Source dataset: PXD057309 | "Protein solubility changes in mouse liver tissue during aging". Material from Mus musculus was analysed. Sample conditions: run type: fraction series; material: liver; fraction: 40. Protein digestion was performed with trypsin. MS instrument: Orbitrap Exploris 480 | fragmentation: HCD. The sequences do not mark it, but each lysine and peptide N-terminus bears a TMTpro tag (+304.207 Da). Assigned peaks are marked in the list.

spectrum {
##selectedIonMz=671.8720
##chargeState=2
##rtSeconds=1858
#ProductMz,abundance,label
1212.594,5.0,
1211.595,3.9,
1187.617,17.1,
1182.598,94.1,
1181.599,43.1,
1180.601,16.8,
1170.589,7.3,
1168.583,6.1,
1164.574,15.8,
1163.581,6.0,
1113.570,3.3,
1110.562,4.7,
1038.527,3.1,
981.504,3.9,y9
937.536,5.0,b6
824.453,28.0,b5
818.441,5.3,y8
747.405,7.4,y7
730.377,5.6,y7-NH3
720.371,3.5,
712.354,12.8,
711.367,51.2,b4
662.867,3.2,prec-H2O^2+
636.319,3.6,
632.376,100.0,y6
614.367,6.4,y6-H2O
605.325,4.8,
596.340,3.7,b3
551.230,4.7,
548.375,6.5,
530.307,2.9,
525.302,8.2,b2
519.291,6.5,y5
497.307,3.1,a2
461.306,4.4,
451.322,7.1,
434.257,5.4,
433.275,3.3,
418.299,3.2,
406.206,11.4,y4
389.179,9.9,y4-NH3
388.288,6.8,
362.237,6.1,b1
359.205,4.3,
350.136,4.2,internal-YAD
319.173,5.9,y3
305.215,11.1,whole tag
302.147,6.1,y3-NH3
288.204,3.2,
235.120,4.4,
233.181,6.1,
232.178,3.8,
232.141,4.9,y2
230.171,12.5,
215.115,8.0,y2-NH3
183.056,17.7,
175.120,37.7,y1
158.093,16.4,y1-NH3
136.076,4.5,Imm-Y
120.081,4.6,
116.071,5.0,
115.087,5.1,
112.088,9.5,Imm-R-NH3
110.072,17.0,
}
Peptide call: GYADLISSGR
Estimated confidence: confident, 99%
Modifications: only the fixed ones
Error: +6.0 ppm
Cleavages seen: 9 of 9
Protein match: Phospholipid-transporting ATPase IC (Atp8b1, Q148W0)
Protein's organism: Mus musculus
Neutral mass: 1341.729 Da
Residues whose order the peaks leave open: none